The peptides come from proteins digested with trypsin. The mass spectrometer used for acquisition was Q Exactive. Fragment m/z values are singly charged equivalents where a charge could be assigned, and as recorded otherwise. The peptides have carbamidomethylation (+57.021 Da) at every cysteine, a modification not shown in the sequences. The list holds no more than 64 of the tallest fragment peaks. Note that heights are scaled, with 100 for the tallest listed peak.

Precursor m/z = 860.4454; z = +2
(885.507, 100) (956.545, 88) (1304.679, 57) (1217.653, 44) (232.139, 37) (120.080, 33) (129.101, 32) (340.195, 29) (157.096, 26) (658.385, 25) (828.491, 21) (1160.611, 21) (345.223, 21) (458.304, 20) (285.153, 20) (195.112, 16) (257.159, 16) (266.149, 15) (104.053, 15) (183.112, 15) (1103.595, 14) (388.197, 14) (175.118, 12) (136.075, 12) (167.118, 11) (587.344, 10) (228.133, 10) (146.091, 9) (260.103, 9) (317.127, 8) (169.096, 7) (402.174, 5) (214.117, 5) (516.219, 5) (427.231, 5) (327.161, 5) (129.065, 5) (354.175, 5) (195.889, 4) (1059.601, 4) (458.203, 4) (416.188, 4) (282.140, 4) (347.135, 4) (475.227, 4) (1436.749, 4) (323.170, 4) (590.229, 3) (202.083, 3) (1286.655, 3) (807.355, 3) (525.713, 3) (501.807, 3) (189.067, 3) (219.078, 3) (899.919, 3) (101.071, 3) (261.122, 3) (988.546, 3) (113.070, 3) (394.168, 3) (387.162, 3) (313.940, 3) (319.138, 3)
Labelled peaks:
m/z 175.118: y1 +R
m/z 232.139: y2 +G
m/z 345.223: y3 +L
m/z 458.304: y4 +L
m/z 587.344: y5 +E
m/z 658.385: y6 +A
m/z 828.491: y8 +GI
m/z 885.507: y9 +G
m/z 956.545: y10 +A
m/z 1103.595: y11 +F
m/z 1217.653: y13 +GG
m/z 1304.679: y14 +S
m/z 157.096: b2 +GV
m/z 228.133: b3 +A
m/z 285.153: b4 +G
m/z 416.188: b5 +M
m/z 1286.655: y14-H2O
m/z 129.101: a2
m/z 257.159: a4
m/z 388.197: a5
m/z 101.071: internal-AG-CO
m/z 129.065: internal-AG
m/z 189.067: internal-GM
m/z 202.083: internal-SGG
m/z 219.078: internal-MS
m/z 260.103: internal-AGM
m/z 347.135: internal-AGMS
m/z 104.053: imm M
m/z 120.080: imm F
Possible identities:
  GVAGMSGGFAGGIAELLGR (confidence 99%)
PTMs: none; Calculated monoisotopic mass: 1718.8774 Da; Precursor mass error: -0.7 ppm; Explained intensity: 73%; Bonds covered: 15 of 18; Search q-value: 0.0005; Observed mass: 1718.876 Da; Residues the ladder does not order: G1-V2, G12-I13